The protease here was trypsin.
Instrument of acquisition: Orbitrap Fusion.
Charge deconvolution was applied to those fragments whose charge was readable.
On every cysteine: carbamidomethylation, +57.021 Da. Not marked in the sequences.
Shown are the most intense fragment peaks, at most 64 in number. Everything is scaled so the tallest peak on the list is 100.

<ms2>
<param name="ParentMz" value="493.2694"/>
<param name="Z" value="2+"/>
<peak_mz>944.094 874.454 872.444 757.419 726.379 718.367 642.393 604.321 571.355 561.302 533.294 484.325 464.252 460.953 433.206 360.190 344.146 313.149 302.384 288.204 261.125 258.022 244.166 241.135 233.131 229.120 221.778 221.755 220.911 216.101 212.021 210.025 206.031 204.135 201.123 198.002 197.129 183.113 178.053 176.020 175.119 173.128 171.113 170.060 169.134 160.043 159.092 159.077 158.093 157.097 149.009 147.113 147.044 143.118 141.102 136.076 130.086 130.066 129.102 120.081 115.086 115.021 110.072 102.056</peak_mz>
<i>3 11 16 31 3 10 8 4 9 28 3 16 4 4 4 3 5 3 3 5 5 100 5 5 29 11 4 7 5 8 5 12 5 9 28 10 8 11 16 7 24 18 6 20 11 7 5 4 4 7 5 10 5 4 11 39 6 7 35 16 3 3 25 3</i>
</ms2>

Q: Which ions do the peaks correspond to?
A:
y1-NH3 158.093
y1 175.119
a2 201.123
b2 229.120
y2 288.204
b3 344.146
y4 484.325
y5 571.355
y6 642.393
y7 757.419
y8 872.444

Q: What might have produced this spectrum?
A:
1. LDDASPVLR (99%)

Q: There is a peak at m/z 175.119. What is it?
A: At m/z 175.119 the ion is y1, which denotes the last residue (R), charge 1+.

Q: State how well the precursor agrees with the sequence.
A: The calculated m/z is 493.2693, so the error is +0.2 ppm.